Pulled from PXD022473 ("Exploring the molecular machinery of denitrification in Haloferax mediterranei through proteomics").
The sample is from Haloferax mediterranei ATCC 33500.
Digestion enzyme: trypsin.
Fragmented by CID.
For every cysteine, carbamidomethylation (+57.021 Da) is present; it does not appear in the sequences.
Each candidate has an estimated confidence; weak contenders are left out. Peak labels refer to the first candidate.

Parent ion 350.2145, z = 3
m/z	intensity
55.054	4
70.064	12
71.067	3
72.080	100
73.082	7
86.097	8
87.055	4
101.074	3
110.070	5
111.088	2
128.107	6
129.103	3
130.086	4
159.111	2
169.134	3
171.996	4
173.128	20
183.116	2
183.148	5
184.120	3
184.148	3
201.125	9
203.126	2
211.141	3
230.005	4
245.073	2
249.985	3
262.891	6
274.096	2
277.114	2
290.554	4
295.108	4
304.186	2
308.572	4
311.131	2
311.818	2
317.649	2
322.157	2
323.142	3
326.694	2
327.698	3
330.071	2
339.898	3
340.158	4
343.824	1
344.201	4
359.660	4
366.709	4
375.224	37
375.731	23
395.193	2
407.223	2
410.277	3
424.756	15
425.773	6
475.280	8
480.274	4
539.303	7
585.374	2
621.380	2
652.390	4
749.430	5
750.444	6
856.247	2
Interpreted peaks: 70.064 is P immonium, 72.080 is V immonium, 73.082 is V immonium isotope, 86.097 is L/I immonium, 87.055 is N immonium, 110.070 is H immonium, 173.128 is a2, 183.116 is b2-H2O, 183.148 is int(PL-CO), 201.125 is b2, 211.141 is int(PL), 326.694 is y5++, 366.709 is y6-NH3++, 375.224 is y6++, 424.756 is y7++, 475.280 is y8++, 539.303 is y4, 652.390 is y5, 749.430 is y6
Ranked matches:
1) VTVPLNIHR, probability 0.95
Chemical formula: C47H81N15O12
Mass error: +2.6 ppm
Intensity explained: 62%
Taxon: Haloferax mediterranei